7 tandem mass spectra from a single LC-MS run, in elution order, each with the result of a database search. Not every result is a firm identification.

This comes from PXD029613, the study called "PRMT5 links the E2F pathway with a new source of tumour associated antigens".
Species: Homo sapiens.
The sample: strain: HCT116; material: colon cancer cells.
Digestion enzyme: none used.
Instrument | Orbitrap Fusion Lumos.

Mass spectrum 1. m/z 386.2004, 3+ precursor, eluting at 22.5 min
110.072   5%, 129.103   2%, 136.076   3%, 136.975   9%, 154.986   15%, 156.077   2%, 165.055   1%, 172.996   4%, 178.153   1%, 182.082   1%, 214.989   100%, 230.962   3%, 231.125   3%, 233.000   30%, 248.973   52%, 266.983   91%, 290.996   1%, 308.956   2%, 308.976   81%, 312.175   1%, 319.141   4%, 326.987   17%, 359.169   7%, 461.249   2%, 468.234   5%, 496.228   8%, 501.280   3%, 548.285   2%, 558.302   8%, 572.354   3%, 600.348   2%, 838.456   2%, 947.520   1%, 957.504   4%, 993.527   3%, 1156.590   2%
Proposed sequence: RSDHLTKHY (prob. 0.90)
PTMs: none
From protein: Transcription factor Sp2 (SP2, Q02086)
Residues: 596-604
Organism: Homo sapiens
Explained peaks: {"Imm-H": 110.07, "Imm-Y": 136.08, "y1": 182.08, "y2": 319.14, "b3": 359.17, "a4": 468.23, "b4": 496.23, "y4": 548.29, "b7": 838.46, "b8-H2O": 957.50, "precursor": 1156.59}

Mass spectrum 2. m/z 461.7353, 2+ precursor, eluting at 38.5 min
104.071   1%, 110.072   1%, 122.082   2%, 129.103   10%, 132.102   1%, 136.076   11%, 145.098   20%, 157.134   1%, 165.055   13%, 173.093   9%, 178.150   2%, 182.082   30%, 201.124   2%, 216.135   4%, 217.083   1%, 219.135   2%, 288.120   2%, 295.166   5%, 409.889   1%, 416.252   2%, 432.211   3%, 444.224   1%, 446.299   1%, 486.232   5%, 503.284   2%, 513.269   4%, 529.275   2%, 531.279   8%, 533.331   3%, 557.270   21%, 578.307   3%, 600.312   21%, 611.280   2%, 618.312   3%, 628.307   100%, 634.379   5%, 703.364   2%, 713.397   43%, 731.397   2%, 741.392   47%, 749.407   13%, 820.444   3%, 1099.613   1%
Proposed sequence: REAEAAIY (prob. 0.98)
PTMs: none
From protein: Pyruvate kinase PKM (PKM, P14618)
Residues: 383-390
Organism: Homo sapiens
Explained peaks: {"Imm-Y": 136.08, "y1": 182.08, "y2": 295.17, "b4": 486.23, "a5": 529.28, "b5": 557.27, "a6": 600.31, "b6-NH3": 611.28, "b6": 628.31, "a7": 713.40, "b7": 741.39}

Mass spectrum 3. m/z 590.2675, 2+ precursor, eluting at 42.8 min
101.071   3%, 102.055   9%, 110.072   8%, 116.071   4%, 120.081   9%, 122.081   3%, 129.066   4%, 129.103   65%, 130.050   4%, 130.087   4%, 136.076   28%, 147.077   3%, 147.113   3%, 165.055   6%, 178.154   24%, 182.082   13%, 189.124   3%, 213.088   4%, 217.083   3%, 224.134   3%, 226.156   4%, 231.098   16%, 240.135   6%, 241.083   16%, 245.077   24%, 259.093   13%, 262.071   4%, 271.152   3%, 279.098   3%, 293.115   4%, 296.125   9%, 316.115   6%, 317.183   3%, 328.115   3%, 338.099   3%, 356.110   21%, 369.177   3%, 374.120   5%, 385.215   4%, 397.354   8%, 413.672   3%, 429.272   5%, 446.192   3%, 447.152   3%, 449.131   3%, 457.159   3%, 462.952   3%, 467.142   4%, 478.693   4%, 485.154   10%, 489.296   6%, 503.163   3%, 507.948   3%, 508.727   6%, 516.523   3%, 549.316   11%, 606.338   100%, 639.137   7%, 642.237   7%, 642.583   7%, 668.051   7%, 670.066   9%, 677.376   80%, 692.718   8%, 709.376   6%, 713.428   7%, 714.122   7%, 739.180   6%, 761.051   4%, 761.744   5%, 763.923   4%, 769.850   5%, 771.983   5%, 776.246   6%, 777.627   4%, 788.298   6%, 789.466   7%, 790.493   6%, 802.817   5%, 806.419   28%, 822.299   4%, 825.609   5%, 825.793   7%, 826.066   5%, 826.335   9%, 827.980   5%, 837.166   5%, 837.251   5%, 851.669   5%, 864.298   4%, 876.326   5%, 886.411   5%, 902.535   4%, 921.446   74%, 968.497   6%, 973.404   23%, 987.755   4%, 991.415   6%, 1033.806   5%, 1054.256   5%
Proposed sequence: EEDEAGGRFVA (prob. 0.99)
PTMs: none
From protein: Ubiquitin recognition factor in ER-associated degradation protein 1 (UFD1, Q92890)
Residues: 282-292
Organism: Homo sapiens
Explained peaks: {"internal AG-CO": 101.07, "a1": 102.06, "Imm-F": 120.08, "internal AG": 129.07, "y2": 189.12, "internal ED-CO": 217.08, "a2": 231.10, "b2-H2O": 241.08, "internal ED": 245.08, "b2": 259.09, "internal GGR": 271.15, "internal DEA": 316.12, "b3-H2O": 356.11, "b3": 374.12, "b8-H2O 2+": 413.67, "b4-H2O": 485.15, "b4": 503.16, "y5": 549.32, "y6": 606.34, "y7": 677.38, "y8": 806.42, "b8-H2O": 826.34, "y9": 921.45, "b9-H2O": 973.40, "b9": 991.42}

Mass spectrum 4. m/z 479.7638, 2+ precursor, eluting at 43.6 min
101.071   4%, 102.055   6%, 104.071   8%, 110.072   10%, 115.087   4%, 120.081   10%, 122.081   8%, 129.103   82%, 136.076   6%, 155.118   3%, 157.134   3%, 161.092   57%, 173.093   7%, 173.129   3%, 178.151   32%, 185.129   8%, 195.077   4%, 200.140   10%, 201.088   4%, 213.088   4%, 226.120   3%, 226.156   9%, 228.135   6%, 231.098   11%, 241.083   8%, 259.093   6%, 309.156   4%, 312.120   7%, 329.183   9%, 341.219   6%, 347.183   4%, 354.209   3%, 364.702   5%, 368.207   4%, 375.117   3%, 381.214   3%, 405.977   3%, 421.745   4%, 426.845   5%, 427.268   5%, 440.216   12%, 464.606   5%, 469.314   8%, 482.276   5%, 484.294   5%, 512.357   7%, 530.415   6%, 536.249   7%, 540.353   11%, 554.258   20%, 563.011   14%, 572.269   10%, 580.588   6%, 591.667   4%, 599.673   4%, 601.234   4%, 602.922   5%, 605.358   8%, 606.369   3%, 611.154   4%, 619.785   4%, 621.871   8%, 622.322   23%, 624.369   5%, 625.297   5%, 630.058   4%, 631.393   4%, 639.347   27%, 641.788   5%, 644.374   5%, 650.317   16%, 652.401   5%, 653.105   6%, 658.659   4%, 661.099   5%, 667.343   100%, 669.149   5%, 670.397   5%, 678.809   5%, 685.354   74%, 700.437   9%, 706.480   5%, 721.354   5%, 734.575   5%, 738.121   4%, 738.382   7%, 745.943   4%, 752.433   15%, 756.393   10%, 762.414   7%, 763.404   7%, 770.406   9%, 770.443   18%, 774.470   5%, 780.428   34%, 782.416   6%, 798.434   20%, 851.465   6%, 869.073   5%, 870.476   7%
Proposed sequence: EEAKNILAA (prob. 0.95)
PTMs: none
From protein: Dual specificity protein phosphatase 22 (DUSP22, Q9NRW4)
Residues: 163-171
Organism: Homo sapiens
Explained peaks: {"a1": 102.06, "y2": 161.09, "a2": 231.10, "b2-H2O": 241.08, "b2": 259.09, "b3-H2O": 312.12, "internal EAK": 329.18, "internal NIL": 341.22, "internal AKNI": 427.27, "b4-H2O": 440.22, "internal KNIL": 469.31, "b5-H2O": 554.26, "b5": 572.27, "b6-H2O": 667.34, "b6": 685.35, "y7": 700.44, "a7": 770.44, "b7-H2O": 780.43, "b7": 798.43, "b8-H2O": 851.47}

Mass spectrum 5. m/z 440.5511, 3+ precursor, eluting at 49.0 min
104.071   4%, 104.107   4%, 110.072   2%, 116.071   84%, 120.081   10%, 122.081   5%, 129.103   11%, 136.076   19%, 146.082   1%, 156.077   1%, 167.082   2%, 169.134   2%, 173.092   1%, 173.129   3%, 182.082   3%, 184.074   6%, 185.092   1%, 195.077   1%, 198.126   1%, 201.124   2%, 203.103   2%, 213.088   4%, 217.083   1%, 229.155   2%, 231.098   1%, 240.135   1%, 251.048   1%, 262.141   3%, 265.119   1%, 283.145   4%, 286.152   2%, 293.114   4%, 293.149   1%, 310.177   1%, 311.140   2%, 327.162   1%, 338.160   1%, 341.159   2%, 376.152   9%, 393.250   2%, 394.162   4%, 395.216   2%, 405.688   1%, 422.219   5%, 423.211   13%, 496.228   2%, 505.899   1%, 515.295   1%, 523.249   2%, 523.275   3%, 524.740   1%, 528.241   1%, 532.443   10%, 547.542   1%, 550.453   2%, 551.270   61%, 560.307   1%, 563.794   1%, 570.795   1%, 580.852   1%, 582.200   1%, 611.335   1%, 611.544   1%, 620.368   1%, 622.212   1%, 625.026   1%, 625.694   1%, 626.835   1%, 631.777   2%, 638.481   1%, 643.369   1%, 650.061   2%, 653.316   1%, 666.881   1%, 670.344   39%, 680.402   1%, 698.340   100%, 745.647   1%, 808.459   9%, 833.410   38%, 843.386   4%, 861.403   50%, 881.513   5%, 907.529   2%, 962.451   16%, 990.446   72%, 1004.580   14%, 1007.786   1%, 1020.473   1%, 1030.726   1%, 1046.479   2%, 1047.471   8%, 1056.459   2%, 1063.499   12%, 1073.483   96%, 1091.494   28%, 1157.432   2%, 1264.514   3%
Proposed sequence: REHQFYETLP (prob. 0.99)
PTMs: none
From protein: Inositol hexakisphosphate kinase 2 (IP6K2, Q9UHH9)
Residues: 47-56
Organism: Homo sapiens
Explained peaks: {"Imm-H": 110.07, "y1": 116.07, "Imm-F": 120.08, "Imm-Y": 136.08, "b3-H2O 2+": 203.10, "internal ET-H2O": 213.09, "y2": 229.16, "internal ET": 231.10, "internal YE-CO": 265.12, "internal FY-CO": 283.15, "b2": 286.15, "internal YE": 293.11, "internal FY": 311.14, "b5-NH3 2+": 341.16, "internal YET-H2O": 376.15, "internal YET": 394.16, "a3": 395.22, "b3": 423.21, "a4": 523.28, "b4": 551.27, "a5": 670.34, "b5": 698.34, "a6": 833.41, "b6-H2O": 843.39, "b6": 861.40, "a7": 962.45, "b7": 990.45, "a8": 1063.50, "b8-H2O": 1073.48, "b8": 1091.49}

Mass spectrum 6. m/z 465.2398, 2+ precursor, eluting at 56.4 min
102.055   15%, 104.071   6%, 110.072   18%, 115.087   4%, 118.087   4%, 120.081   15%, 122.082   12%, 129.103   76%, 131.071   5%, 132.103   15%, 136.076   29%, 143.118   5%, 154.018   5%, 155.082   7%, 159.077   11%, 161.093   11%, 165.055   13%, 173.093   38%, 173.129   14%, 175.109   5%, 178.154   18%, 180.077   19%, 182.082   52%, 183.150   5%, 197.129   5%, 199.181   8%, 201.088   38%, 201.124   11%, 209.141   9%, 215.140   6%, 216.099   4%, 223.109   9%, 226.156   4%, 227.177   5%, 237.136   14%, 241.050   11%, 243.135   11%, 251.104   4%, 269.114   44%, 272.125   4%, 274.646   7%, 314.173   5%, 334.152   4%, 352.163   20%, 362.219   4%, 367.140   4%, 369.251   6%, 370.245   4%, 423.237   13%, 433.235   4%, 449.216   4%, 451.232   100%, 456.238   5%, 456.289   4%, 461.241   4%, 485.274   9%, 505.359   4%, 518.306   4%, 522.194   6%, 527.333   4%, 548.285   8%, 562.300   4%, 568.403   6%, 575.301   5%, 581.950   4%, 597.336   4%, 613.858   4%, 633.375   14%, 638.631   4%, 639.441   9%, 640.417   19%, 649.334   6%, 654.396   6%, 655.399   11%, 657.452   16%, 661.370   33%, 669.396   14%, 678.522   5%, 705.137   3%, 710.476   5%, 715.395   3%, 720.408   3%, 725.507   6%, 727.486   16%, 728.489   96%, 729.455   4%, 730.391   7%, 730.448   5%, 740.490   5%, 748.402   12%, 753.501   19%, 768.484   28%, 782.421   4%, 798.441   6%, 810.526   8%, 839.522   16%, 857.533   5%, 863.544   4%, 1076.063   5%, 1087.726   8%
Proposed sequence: HVDVPLSY (prob. 0.95)
PTMs: none
Explained peaks: {"Imm-H": 110.07, "Imm-Y": 136.08, "y1": 182.08, "a2": 209.14, "b2": 237.14, "y2-H2O": 251.10, "y2": 269.11, "b5 2+": 274.65, "internal VDV": 314.17, "b3-H2O": 334.15, "b3": 352.16, "a4": 423.24, "b4": 451.23, "precursor-H2O 2+": 456.24, "y4-H2O": 461.24, "b5": 548.29, "a6": 633.38, "b6": 661.37, "a7": 720.41, "b7-H2O": 730.39, "b7": 748.40}

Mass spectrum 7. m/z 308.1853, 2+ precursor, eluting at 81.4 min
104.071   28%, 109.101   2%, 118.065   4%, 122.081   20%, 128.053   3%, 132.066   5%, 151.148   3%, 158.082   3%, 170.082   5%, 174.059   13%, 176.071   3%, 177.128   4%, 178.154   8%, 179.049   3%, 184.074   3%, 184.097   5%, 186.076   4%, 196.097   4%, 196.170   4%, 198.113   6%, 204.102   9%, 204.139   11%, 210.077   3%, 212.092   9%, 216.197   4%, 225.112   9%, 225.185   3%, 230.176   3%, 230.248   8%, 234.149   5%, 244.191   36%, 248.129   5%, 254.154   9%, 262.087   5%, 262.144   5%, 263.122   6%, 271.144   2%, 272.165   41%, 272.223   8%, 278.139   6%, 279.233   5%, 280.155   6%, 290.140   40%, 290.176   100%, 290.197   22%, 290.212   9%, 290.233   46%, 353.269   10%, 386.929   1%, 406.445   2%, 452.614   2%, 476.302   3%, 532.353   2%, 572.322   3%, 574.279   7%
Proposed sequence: no peptide assigned